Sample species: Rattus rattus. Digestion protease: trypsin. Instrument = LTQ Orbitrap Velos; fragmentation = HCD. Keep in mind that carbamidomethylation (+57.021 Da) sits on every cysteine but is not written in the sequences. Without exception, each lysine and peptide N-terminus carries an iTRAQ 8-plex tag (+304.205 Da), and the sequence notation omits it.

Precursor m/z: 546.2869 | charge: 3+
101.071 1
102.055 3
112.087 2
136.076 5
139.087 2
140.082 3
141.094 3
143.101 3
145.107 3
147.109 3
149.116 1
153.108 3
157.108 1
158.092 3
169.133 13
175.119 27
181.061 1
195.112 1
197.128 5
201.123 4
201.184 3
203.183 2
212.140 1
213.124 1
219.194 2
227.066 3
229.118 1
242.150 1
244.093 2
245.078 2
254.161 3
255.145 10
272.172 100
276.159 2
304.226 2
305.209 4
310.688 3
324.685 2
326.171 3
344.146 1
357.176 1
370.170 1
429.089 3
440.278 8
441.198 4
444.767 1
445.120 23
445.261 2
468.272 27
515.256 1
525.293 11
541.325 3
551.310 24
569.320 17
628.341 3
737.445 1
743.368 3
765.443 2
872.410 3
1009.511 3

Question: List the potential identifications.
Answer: YTPVEDLQDPR
Probability correct: 99%
Other contenders: none found

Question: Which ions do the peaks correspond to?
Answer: 175.12 y1 | 272.17 y2 | 515.26 y4 | 628.34 y5 | 743.37 y6 | 872.41 y7 | 468.27 b1 | 569.32 b2 | 765.44 b4 | 1009.51 b6 | 157.11 y1-H2O | 158.09 y1-NH3 | 254.16 y2-H2O | 255.15 y2-NH3 | 370.17 y3-NH3 | 551.31 b2-H2O | 440.28 a1 | 541.33 a2 | 737.45 a4 | 169.13 PV-CO internal | 197.13 PV internal | 201.12 VE-CO internal | 227.07 ED-H2O internal | 229.12 VE internal | 242.15 LQ internal | 244.09 QD internal | 245.08 ED internal | 326.17 PVE internal | 344.15 VED internal | 357.18 DLQ internal | 441.20 PVED internal | 101.07 imm. Q | 102.06 imm. E | 112.09 imm. R-NH3 | 136.08 imm. Y | 305.21 whole tag

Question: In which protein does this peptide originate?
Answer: [histone H3]-lysine(4) N-methyltransferase (Setd1a, A0A0G2K6T6, Rattus norvegicus), residues 54 to 64.

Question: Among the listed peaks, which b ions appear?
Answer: b1, b2, b4 and b6.